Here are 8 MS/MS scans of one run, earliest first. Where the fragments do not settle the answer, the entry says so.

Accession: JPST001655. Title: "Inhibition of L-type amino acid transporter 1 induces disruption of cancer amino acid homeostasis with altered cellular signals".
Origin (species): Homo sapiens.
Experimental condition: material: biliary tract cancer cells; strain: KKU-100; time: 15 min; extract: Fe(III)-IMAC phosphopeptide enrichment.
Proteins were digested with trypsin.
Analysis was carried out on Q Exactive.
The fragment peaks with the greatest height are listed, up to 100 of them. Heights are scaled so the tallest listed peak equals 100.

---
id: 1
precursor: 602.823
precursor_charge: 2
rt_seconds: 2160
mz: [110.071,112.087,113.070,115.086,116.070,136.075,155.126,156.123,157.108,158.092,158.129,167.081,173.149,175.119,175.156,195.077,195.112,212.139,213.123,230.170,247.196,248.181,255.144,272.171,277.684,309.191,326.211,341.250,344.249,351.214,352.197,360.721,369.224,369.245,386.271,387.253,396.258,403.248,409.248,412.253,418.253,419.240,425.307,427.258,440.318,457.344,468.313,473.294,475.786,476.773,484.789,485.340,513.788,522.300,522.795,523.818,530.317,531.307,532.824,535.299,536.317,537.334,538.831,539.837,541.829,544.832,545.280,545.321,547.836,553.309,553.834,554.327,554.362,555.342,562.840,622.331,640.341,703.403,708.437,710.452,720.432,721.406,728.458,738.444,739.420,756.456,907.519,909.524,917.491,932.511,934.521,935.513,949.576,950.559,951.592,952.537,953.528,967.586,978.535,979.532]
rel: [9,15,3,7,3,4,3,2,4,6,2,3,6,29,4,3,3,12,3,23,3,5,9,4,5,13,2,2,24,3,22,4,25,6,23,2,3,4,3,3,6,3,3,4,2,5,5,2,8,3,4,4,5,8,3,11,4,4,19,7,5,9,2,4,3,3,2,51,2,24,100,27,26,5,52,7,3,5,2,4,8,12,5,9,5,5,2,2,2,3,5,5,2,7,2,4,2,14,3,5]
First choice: (tmt)-RVS(ph)PSPPR 0.98
Identified fragments: 175.119: y1+ +R; 272.171: y2+ +P; 369.224: y3+ +P; 553.309: y5+ +PS; 386.271: b1+ +(tmt)-R; 485.340: b2+ +V; 157.108: y1-H2O+; 158.092: y1-NH3+; 255.144: y2-NH3+; 351.214: y3-H2O+; 352.197: y3-NH3+; 535.299: y5-H2O+; 622.331: y6-H3PO4+; 721.406: y7-H3PO4+; 468.313: b2-NH3+; 554.362: b3-H3PO4+; 326.211: b4-H3PO4++; 738.444: b5-H3PO4+; 418.253: b6-H3PO4++; 457.344: a2+; 553.834: parent-H3PO4++; 112.087: imm. R-NH3; 230.170: whole tag

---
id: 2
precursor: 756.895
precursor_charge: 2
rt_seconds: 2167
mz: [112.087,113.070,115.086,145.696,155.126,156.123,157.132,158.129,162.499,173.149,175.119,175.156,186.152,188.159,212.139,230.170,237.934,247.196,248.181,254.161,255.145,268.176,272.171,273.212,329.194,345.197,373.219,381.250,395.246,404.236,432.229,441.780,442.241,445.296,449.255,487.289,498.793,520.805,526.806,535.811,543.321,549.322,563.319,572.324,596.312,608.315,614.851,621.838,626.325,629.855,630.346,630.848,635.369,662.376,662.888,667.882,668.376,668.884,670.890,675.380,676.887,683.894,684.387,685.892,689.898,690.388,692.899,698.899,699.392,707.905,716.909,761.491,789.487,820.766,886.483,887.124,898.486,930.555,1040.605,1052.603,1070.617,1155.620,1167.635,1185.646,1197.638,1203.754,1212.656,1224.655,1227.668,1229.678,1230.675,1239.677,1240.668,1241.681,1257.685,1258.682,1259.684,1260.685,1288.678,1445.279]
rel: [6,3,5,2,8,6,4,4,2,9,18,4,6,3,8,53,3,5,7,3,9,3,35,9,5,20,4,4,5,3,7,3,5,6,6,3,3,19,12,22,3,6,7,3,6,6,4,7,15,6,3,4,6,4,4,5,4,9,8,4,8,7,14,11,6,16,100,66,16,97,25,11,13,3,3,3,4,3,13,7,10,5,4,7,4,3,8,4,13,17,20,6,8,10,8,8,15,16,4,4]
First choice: (tmt)-DSK(tmt)PSS(ph)TPR 0.80 / (tmt)-DSK(tmt)PSST(ph)PR 0.10
Identified fragments, taking the likeliest candidate: 175.119: y1+ +R; 272.171: y2+ +P; 373.219: y3+ +T; 345.197: b1+ +(tmt)-D; 432.229: b2+ +S; 789.487: b3+ +K(tmt); 487.289: b5++ +PS; 254.161: y2-H2O+; 255.145: y2-NH3+; 442.241: y4-H3PO4+; 626.325: y6-H3PO4+; 1070.617: y8-H3PO4+; 535.811: y8-H3PO4++; 572.324: b7-H3PO4++; 404.236: a2+; 761.491: a3+; 707.905: parent-H3PO4++; 112.087: imm. R-NH3; 230.170: whole tag

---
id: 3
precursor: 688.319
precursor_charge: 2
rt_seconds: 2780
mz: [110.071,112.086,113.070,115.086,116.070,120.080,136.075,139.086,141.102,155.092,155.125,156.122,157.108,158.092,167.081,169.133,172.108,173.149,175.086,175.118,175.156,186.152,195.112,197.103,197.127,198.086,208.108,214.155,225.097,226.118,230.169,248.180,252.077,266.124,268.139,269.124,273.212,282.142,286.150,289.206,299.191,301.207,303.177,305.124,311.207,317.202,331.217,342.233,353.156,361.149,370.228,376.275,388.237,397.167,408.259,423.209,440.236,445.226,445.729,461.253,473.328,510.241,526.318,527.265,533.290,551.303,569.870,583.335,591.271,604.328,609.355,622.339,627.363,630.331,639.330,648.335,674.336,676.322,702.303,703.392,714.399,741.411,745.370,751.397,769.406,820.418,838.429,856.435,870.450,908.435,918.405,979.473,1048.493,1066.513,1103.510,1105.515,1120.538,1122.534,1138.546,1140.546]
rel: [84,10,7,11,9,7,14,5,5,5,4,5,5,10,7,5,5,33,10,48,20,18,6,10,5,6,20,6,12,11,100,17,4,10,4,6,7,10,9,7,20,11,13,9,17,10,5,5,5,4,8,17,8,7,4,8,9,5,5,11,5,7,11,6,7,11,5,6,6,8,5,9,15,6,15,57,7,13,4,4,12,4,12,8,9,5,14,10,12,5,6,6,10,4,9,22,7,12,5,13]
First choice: (tmt)-S(ph)AYAFSHQR 0.99
Identified fragments: 175.118: y1+ +R; 303.177: y2+ +Q; 440.236: y3+ +H; 527.265: y4+ +S; 674.336: y5+ +F; 745.370: y6+ +A; 908.435: y7+ +Y; 979.473: y8+ +A; 397.167: b1+ +(tmt)-S(ph); 702.303: b4+ +AYA; 157.108: y1-H2O+; 158.092: y1-NH3+; 286.150: y2-NH3+; 423.209: y3-NH3+; 510.241: y4-NH3+; 370.228: b2-H3PO4+; 533.290: b3-H3PO4+; 604.328: b4-H3PO4+; 751.397: b5-H3PO4+; 838.429: b6-H3PO4+; 639.330: parent-H3PO4++; 353.156: internal SHQ; 110.071: imm. H; 112.086: imm. R-NH3; 120.080: imm. F; 136.075: imm. Y; 230.169: whole tag

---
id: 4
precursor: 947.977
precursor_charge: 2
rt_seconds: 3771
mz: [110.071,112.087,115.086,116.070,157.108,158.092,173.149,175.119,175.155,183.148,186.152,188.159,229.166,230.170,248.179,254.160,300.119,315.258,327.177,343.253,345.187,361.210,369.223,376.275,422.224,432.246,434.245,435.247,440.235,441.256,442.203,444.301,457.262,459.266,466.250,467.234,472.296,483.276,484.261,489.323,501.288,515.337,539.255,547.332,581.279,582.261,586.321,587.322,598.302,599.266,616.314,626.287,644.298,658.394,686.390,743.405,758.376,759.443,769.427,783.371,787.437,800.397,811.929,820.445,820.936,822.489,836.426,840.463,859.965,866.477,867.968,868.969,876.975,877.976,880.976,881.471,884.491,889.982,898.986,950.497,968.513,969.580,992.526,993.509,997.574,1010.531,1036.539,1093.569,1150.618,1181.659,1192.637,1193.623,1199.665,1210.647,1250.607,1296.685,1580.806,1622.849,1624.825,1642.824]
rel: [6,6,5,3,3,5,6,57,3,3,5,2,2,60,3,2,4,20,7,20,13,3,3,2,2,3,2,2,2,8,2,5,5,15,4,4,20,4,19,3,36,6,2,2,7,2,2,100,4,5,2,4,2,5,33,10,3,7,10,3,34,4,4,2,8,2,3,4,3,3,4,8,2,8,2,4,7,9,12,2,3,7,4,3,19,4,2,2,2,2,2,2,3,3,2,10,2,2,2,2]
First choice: (tmt)-IEDVTPIPSDS(ph)TRR 0.65 / (tmt)-IEDVTPIPSDST(ph)RR 0.35
Identified fragments, taking the likeliest candidate: 175.119: y1+ +R; 599.266: y4+ +S(ph)TR; 343.253: b1+ +(tmt)-I; 472.296: b2+ +E; 587.322: b3+ +D; 686.390: b4+ +V; 787.437: b5+ +T; 884.491: b6+ +P; 997.574: b7+ +I; 1181.659: b9+ +PS; 1296.685: b10+ +D; 157.108: y1-H2O+; 158.092: y1-NH3+; 501.288: y4-H3PO4+; 616.314: y5-H3PO4+; 800.397: y7-H3PO4+; 1010.531: y9-H3PO4+; 1210.647: y11-H3PO4+; 769.427: b5-H2O+; 866.477: b6-H2O+; 1622.849: b13-H3PO4+; 811.929: b13-H3PO4++; 315.258: a1+; 444.301: a2+; 658.394: a4+; 759.443: a5+; 969.580: a7+; 898.986: parent-H3PO4++; 300.119: internal PSD; 112.087: imm. R-NH3; 230.170: whole tag

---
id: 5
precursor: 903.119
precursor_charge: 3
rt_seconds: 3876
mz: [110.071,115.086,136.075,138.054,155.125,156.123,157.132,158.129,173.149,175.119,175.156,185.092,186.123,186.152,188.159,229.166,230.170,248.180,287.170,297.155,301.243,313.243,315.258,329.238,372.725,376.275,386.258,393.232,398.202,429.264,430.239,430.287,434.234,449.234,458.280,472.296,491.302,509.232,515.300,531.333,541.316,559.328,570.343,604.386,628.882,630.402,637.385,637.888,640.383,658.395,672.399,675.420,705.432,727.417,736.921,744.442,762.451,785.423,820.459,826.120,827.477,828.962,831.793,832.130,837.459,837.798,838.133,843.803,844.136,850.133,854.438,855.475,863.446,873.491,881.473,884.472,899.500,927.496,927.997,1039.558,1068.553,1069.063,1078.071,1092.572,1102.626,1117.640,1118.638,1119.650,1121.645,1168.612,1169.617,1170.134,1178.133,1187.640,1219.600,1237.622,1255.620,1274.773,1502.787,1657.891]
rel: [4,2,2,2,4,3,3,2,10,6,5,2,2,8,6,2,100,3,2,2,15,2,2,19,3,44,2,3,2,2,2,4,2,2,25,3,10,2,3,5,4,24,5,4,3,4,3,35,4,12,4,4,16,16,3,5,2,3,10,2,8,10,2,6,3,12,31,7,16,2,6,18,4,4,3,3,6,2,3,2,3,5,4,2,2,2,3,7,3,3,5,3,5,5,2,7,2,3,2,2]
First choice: (tmt)-VETVS(ph)QPSES(ph)PK(tmt)DTIDK(tmt) 0.90 / (tmt)-VETVSQPS(ph)ES(ph)PK(tmt)DTIDK(tmt) 0.10
Identified fragments, taking the likeliest candidate: 376.275: y1+ +K(tmt); 491.302: y2+ +D; 604.386: y3+ +I; 705.432: y4+ +T; 820.459: y5+ +D; 1274.773: y7+ +PK(tmt); 637.888: y7++; 329.238: b1+ +(tmt)-V; 458.280: b2+ +E; 559.328: b3+ +T; 658.395: b4+ +V; 628.882: y7-H2O++; 672.399: y8-H3PO4++; 736.921: y9-H3PO4++; 828.962: y11-H3PO4++; 541.316: b3-H2O+; 640.383: b4-H2O+; 727.417: b5-H3PO4+; 855.475: b6-H3PO4+; 1039.558: b8-H3PO4+; 1168.612: b9-H3PO4+; 301.243: a1+; 430.287: a2+; 531.333: a3+; 630.402: a4+; 185.092: internal PS; 570.343: internal PK(tmt)D; 899.500: internal PK(tmt)DTID; 230.170: whole tag; 1169.617: b9-H3PO4+ 13C

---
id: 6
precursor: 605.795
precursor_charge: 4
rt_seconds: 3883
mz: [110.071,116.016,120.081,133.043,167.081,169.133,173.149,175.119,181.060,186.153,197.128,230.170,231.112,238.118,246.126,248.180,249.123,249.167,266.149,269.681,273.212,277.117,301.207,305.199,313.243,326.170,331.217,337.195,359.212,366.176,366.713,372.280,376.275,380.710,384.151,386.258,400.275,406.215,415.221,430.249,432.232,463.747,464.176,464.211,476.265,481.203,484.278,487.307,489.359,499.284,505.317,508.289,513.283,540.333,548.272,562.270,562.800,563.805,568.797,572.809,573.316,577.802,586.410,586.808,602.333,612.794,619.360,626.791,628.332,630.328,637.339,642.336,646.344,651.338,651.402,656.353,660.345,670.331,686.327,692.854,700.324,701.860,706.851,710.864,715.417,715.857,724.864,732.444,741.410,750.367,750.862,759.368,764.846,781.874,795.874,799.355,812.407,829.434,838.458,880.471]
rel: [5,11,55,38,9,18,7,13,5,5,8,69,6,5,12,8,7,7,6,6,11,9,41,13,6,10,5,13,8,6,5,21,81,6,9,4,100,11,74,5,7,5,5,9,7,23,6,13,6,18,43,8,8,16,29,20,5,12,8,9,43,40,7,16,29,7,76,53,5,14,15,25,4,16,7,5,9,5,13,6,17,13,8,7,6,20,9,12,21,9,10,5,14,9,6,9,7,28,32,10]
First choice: (tmt)-EASRSS(ph)PVEFEC(cam)INEK(tmt) 0.90 / (tmt)-EASRS(ph)SPVEFEC(cam)INEK(tmt) 0.05
Identified fragments, taking the likeliest candidate: 376.275: y1+ +K(tmt); 505.317: y2+ +E; 619.360: y3+ +N; 732.444: y4+ +I; 359.212: b1+ +(tmt)-E; 430.249: b2+ +A; 337.195: b4++ +SR; 380.710: b5++ +S; 464.211: b6++ +S(ph); 562.270: b8++ +PV; 626.791: b9++ +E; 700.324: b10++ +F; 764.846: b11++ +E; 487.307: y2-H2O+; 602.333: y3-NH3+; 715.417: y4-NH3+; 656.353: b4-NH3+; 829.434: b6-H3PO4+; 415.221: b6-H3PO4++; 463.747: b7-H3PO4++; 513.283: b8-H3PO4++; 577.802: b9-H3PO4++; 651.338: b10-H3PO4++; 715.857: b11-H3PO4++; 795.874: b12-H3PO4++; 331.217: a1+; 169.133: internal PV-CO; 197.128: internal PV; 249.123: internal EF-CO; 277.117: internal EF; 326.170: internal PVE; 120.081: imm. F; 133.043: imm. C(cam); 230.170: whole tag

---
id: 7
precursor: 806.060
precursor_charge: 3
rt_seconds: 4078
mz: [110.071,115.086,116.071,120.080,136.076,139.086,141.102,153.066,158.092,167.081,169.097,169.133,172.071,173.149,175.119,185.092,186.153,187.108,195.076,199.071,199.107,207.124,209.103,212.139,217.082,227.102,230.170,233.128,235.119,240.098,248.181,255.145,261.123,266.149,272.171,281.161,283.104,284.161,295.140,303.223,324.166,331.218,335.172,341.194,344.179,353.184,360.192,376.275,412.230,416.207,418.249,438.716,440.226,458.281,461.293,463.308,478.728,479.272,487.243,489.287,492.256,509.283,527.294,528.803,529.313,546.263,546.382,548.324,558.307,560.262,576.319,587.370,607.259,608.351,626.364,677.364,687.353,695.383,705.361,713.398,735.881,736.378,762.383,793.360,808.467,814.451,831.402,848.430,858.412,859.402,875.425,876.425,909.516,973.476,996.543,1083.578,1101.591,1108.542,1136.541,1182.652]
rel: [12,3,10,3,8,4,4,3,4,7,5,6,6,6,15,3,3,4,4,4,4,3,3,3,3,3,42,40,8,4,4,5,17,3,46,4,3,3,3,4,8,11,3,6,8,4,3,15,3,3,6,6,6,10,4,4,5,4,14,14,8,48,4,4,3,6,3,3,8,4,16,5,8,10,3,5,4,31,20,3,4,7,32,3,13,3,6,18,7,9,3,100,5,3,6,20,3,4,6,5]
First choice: (tmt)-TSASEGNPYVSSTLSVPAS(ph)PR 0.99
Identified fragments: 175.119: y1+ +R; 272.171: y2+ +P; 607.259: y5+ +PAS(ph); 793.360: y7+ +SV; 331.218: b1+ +(tmt)-T; 418.249: b2+ +S; 489.287: b3+ +A; 576.319: b4+ +S; 705.361: b5+ +E; 762.383: b6+ +G; 876.425: b7+ +N; 973.476: b8+ +P; 1136.541: b9+ +Y; 158.092: y1-NH3+; 255.145: y2-NH3+; 341.194: y3-H3PO4+; 412.230: y4-H3PO4+; 509.283: y5-H3PO4+; 608.351: y6-H3PO4+; 695.383: y7-H3PO4+; 808.467: y8-H3PO4+; 909.516: y9-H3PO4+; 996.543: y10-H3PO4+; 1083.578: y11-H3PO4+; 1182.652: y12-H3PO4+; 558.307: b4-H2O+; 687.353: b5-H2O+; 858.412: b7-H2O+; 859.402: b7-NH3+; 303.223: a1+; 461.293: a3+; 548.324: a4+; 677.364: a5+; 848.430: a7+; 1108.542: a9+; 141.102: internal PA-CO; 169.097: internal PA; 172.071: internal GN; 187.108: internal VS; 199.071: internal SE-H2O; 217.082: internal SE; 233.128: internal PY-CO; 261.123: internal PY; 266.149: internal SVP-H2O; 284.161: internal SVP; 360.192: internal PYV; 136.076: imm. Y; 230.170: whole tag

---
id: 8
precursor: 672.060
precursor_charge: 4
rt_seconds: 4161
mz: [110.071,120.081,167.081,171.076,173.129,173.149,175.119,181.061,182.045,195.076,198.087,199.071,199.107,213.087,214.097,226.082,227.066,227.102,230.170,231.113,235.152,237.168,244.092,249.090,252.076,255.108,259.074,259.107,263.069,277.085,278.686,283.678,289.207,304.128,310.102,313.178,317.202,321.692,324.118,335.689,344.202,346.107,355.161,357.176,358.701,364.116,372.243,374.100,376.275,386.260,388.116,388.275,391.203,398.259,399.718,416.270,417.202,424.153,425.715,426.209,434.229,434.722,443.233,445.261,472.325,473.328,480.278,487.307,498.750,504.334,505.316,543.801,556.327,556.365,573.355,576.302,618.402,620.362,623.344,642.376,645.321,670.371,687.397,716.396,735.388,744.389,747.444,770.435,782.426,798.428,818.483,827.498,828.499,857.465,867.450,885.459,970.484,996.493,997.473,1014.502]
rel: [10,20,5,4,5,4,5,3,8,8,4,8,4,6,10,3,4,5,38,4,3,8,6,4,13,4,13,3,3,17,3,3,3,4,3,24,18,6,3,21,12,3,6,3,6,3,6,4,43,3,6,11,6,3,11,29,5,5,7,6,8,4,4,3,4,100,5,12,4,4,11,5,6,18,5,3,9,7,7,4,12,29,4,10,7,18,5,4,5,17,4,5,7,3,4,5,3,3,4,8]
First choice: (tmt)-SVAS(ph)NQSEM(ox)EFSSLQDM(ox)PK(tmt) 0.99
Identified fragments: 376.275: y1+ +K(tmt); 473.328: y2+ +P; 237.168: y2++; 620.362: y3+ +M(ox); 735.388: y4+ +D; 317.202: b1+ +(tmt)-S; 416.270: b2+ +V; 487.307: b3+ +A; 556.365: y3-CH4SO+; 398.259: b2-H2O+; 556.327: b4-H3PO4+; 670.371: b5-H3PO4+; 798.428: b6-H3PO4+; 885.459: b7-H3PO4+; 1014.502: b8-H3PO4+; 289.207: a1+; 388.275: a2+; 346.107: internal SEM(ox)-H2O; 357.176: internal LQD; 364.116: internal SEM(ox); 424.153: internal M(ox)EF; 120.081: imm. F; 230.170: whole tag